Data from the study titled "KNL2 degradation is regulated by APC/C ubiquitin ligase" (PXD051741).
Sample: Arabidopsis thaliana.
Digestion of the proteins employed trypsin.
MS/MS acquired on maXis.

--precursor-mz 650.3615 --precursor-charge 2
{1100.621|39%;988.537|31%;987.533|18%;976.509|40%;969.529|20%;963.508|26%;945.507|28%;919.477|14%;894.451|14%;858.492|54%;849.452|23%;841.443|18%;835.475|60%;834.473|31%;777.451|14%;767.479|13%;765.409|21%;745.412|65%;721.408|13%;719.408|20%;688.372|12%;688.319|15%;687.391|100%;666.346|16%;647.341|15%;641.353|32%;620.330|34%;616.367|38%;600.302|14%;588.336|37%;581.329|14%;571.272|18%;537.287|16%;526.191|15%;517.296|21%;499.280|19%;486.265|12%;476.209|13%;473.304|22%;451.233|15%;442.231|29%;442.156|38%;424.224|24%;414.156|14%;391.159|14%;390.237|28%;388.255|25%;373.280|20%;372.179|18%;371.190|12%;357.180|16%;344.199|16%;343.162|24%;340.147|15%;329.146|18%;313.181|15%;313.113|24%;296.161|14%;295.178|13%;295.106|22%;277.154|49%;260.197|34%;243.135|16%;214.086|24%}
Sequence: QAIELEVEQLK (prob. 99%)
Mods: none; Monoisotopic mass: 1298.7082 Da; Intensity explained: 34%; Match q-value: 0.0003
Assigned peaks: {"y6": 745.412, "y7": 858.492, "y9": 1100.621, "y5": 616.367, "y2": 260.197, "precursor-H2O²⁺": 641.353, "b4": 442.231, "y3": 388.255, "b4-H2O": 424.224, "b7-H2O": 765.409, "y4": 517.296, "y8-H2O": 969.529, "y8": 987.533, "int ELE": 372.179, "int VEQ": 357.180, "b6-H2O": 666.346, "b8-H2O": 894.451, "b3-NH3": 296.161, "b3-H2O": 295.178, "int EQL": 371.190}